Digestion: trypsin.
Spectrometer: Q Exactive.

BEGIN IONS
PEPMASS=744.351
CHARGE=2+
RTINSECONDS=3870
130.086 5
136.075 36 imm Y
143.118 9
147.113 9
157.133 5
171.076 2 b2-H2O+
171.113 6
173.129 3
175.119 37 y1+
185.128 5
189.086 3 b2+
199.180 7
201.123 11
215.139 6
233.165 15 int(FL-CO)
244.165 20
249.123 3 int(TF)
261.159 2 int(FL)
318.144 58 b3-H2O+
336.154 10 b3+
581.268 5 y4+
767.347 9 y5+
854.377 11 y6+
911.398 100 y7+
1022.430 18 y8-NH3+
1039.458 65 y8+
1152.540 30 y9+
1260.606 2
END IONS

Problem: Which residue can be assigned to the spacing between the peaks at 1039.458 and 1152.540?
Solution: gap=113.082; residue=leucine or isoleucine (L/I); residue mass=113.084

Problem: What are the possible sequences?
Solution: STFLQGSWNYER [0.99]